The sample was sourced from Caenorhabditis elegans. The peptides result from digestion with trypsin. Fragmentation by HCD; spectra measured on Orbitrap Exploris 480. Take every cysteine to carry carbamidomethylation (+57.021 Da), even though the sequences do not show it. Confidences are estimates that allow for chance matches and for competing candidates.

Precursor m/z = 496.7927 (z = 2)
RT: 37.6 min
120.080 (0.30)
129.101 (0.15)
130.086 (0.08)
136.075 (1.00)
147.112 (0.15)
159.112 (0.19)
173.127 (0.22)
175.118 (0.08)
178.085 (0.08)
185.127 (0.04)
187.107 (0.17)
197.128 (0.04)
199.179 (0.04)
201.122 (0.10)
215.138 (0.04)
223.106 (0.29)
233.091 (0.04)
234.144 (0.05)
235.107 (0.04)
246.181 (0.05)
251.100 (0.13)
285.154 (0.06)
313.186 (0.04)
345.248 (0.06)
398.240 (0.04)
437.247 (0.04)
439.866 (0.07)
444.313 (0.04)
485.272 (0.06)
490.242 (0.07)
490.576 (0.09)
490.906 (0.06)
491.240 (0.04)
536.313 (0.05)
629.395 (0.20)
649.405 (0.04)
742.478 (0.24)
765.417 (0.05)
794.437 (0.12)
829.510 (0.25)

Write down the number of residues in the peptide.
Residue count: 9.

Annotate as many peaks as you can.
mz,ion
129.101,y1-H2O+
130.086,y1-NH3+
136.075,Imm-Y
147.112,y1+
173.127,SL-CO internal
185.127,LA internal
201.122,SL internal
223.106,a2+
233.091,b2-H2O+
246.181,y2+
251.100,b2+
285.154,ANV internal
313.186,NVV internal
345.248,y3+
398.240,LANV internal
444.313,y4+
629.395,y6+
742.478,y7+
829.510,y8+

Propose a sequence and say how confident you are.
1) YSLANVVVK, probability 99%

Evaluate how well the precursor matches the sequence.
The calculated m/z is 496.7924, so the error is +0.6 ppm.

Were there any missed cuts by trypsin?
No missed sites.

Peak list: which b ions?
b2.